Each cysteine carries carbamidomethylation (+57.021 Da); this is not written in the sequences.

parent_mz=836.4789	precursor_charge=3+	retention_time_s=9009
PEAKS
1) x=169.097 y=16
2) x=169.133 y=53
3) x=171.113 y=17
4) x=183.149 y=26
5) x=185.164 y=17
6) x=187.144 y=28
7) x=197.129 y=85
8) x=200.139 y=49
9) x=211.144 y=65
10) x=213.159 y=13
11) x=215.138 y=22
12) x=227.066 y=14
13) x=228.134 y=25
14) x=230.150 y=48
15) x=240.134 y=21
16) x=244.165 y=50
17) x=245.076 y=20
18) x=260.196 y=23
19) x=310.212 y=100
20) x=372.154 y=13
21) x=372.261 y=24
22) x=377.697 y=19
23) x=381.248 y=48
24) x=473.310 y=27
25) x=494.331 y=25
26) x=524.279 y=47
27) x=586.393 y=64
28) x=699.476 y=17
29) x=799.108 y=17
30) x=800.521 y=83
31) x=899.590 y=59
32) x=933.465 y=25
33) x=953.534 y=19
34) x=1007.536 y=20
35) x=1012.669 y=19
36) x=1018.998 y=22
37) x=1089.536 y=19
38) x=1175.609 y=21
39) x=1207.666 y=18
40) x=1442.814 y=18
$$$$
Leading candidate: LPVLATLEDLDEDALVTILTKPK
Probability correct: 0.98
Mass error: +0.1 ppm | Backbone bonds with an ion: 12 of 22 | Source protein: ATP-dependent Clp protease ATP-binding subunit ClpX (clpX, Q5LUP9) | Species: Ruegeria pomeroyi | Neutral mass: 2506.415 Da | Stretches of unproven order: L1-P2, L4-A5, T6-L10, D11-A14, P22-K23
Matched peaks: 244.165 -> y2 | 372.261 -> y3 | 473.310 -> y4 | 586.393 -> y5 | 699.476 -> y6 | 800.521 -> y7 | 899.590 -> y8 | 1012.669 -> y9 | 1442.814 -> y13 | 1007.536 -> y18^2 | 211.144 -> b2 | 310.212 -> b3 | 494.331 -> b5 | 183.149 -> a2 | 169.133 -> int(PV-CO) | 185.164 -> int(VL-CO) | 187.144 -> int(TL-CO) | 197.129 -> int(PV) | 213.159 -> int(VL) | 215.138 -> int(TL) | 227.066 -> int(ED-H2O) | 230.150 -> int(TK) | 245.076 -> int(ED) | 381.248 -> int(PVLA)

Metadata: The study's record names Alteromonas macleodii and Ruegeria pomeroyi DSS-3. Experimental condition: strain: DSS-3; material: cells; medium: acetate. Protease for the digest: trypsin. Instrument used: Orbitrap Fusion.